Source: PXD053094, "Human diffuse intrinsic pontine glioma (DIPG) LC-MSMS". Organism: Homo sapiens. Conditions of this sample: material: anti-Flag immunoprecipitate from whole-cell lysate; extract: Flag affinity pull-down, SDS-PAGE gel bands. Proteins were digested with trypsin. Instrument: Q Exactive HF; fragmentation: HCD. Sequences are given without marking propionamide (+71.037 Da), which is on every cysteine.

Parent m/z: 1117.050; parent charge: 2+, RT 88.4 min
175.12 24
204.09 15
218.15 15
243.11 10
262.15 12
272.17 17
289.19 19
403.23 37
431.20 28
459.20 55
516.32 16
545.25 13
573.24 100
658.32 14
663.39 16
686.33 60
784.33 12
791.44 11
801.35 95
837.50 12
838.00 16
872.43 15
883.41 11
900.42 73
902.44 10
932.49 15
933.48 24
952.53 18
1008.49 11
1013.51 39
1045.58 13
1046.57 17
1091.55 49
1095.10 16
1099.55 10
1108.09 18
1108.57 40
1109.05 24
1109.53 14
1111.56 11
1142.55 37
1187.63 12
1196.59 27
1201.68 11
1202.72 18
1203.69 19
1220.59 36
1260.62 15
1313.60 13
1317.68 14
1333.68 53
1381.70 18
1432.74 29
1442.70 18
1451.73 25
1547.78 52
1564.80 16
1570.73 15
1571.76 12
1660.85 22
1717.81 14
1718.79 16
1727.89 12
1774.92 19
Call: LGEHNIDVLEGNEQFINAAK plus a sodium ion in place of a proton (+21.982 Da), site not determined - 0.90
Protein match: Trypsin (P00761)
Species: Sus scrofa
Precursor neutral mass: 2232.085 Da
Explained peaks: 218.15 (y2+); 289.19 (y3+); 403.23 (y4+); 431.20 (a4+); 459.20 (b4+); 516.32 (y5+); 573.24 (b5+); 663.39 (y6+); 686.33 (b6+); 784.33 (b7-NH3+); 791.44 (y7+); 801.35 (b7+); 872.43 (a8+); 900.42 (b8+); 1008.49 (b18++); 1013.51 (b9+); 1091.55 (y10+); 1142.55 (b10+); 1220.59 (y11+); 1313.60 (b12+); 1333.68 (y12+); 1432.74 (y13+); 1547.78 (y14+); 1570.73 (b14+); 1660.85 (y15+); 1717.81 (b15+); 1774.92 (y16+)